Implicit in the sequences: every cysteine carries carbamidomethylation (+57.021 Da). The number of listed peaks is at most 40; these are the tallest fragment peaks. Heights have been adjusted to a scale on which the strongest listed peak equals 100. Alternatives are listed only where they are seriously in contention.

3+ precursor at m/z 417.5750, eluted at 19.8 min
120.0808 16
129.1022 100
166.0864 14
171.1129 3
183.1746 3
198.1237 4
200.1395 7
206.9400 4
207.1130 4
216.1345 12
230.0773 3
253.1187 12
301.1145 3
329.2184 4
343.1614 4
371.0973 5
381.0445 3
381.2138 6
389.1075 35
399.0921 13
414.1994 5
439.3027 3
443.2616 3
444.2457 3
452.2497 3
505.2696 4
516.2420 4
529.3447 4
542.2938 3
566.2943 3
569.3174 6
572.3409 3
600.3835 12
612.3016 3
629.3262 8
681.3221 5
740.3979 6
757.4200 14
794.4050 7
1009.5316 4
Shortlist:
  IKSKIDNAKSF (0.99)
Modified residues: none
Formula: C56H95N15O17
Precursor mass error: +0.1 ppm
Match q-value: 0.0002
Protein match: Cytoplasmic dynein 1 heavy chain 1 (DYNC1H1, Q14204)
Annotation:
| m/z | ion |
|---|---|
| 120.08 | immonium F |
| 166.09 | y1 |
| 253.12 | y2 |
| 301.11 | int(DNA) |
| 329.22 | b3 |
| 343.16 | int(IDN) |
| 381.21 | y3 |
| 414.20 | int(IDNA) |
| 439.30 | b4-H2O |
| 444.25 | int(SKID) |
| 452.25 | y4 |
| 505.27 | y9++ |
| 566.29 | y5 |
| 569.32 | y10++ |
| 681.32 | y6 |
| 794.41 | y7 |
| 1009.53 | y9 |

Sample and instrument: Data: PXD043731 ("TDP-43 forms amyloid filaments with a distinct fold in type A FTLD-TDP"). The biological source of the sample is Homo sapiens. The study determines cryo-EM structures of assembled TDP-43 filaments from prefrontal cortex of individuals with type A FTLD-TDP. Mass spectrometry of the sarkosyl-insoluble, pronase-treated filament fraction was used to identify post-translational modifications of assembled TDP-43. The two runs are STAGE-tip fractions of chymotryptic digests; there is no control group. Sarkosyl-insoluble, pronase-treated TDP-43 filaments dissolved in HFIP, reduced, alkylated, chymotrypsin-digested, STAGE-tip fractionated; nanoLC C18 (HSS T3) on Orbitrap Eclipse, DDA HCD MS2. Enzyme: chymotrypsin. Mass spectrometer Orbitrap Eclipse, fragmentation HCD.